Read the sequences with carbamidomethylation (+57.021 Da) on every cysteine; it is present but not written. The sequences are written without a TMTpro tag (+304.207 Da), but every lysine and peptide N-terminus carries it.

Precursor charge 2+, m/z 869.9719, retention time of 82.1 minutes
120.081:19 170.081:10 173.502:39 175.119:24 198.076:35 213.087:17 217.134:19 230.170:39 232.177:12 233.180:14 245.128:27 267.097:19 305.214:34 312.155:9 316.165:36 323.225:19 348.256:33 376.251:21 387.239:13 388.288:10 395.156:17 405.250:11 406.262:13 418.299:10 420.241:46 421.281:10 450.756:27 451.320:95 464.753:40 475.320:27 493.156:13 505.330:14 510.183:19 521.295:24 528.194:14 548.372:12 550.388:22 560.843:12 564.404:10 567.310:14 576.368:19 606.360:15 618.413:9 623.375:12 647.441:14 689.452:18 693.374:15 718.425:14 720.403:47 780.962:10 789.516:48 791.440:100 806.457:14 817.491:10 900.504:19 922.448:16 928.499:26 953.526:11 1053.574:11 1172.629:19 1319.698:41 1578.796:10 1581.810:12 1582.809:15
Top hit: DFPEEVPFVVTR
Estimated probability: 0.90
Monoisotopic mass: 1737.9262 Da
Precursor mass error: +1.7 ppm
Intensity explained: 17%
Backbone bonds with an ion: 5 of 11
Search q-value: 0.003
Protein: Gem-interacting protein (Gmip, D3ZA46)
Organism: Rattus norvegicus
Measured neutral mass: 1737.929 Da
Residues whose order the peaks leave open: P3-E5, P7-T11
Annotation: y1 = 175.119; y6 = 718.425; y7 = 817.491; y10 = 1172.629; y11 = 1319.698; b1 = 420.241; b2 = 567.310; b5 = 922.448; F immonium = 120.081; whole tag = 305.214

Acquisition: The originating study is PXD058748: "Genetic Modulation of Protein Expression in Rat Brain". The analysed material came from Rattus norvegicus. Sample conditions: material: whole brain. Digestion protease: trypsin. Peptides were fragmented with HCD and the spectra were recorded on Orbitrap Fusion.